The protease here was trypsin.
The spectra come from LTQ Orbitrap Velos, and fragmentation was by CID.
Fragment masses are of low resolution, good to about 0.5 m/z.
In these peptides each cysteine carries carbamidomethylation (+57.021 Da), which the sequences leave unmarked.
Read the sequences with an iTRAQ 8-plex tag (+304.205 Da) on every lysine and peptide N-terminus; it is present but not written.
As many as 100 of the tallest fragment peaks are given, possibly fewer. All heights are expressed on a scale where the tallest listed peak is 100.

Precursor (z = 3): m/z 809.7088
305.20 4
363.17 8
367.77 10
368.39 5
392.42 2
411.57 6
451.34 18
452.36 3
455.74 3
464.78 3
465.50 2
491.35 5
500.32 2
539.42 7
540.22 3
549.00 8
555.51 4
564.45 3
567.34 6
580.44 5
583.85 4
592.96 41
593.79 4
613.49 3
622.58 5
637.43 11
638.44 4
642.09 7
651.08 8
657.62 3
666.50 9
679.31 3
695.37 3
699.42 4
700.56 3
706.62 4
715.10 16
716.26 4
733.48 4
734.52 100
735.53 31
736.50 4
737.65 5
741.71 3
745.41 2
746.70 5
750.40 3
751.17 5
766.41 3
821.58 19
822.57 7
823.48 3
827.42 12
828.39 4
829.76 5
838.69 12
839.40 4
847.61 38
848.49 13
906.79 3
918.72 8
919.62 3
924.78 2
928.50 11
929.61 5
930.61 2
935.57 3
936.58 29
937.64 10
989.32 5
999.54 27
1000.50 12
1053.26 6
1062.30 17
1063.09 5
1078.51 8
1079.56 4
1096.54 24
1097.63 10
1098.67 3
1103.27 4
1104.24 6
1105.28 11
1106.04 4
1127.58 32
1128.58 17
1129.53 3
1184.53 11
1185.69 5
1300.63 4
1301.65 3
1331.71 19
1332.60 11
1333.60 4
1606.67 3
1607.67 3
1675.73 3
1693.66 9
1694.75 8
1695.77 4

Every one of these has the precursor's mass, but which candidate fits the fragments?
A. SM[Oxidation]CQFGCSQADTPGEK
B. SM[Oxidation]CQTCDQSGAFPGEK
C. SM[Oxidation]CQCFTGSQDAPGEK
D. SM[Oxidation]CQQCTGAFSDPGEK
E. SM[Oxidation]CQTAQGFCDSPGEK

E, peptide SM[Oxidation]CQTAQGFCDSPGEK. Ion types: b and y; matched: 10 for A, 15 for B, 10 for C, 12 for D and 26 for E.

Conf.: very high
Assigned peaks: y1 451.34; y2 580.44; y3 637.43; y4 734.52; y4 2+ 367.77; y5 821.58; y6 936.58; y7 1096.54; y7 2+ 549.00; y8 2+ 622.58; y9 1300.63; y9 2+ 651.08; y10 2+ 715.10; y11 2+ 750.40; b1 392.42; b2 539.42; b3 699.42; b4 827.42; b5 928.50; b6 999.54; b7 1127.58; b8 1184.53; b8 2+ 592.96; b9 1331.71; b9 2+ 666.50; b11 1606.67; b12 1693.66; b12 2+ 847.61; b8-H2O 2+ 583.85; b12-H2O 1675.73; b12-H2O 2+ 838.69; y1 13C 452.36; y3 13C 638.44; y4 13C 735.53; y5 13C 822.57; b4 13C 828.39; b5 13C 929.61; y6 13C 937.64; b6 13C 1000.50; y7 13C 1097.63; b7 13C 1128.58; b8 13C 1185.69; y9 13C 1301.65; b9 13C 1332.60; b11 13C 1607.67; b12 13C 1694.75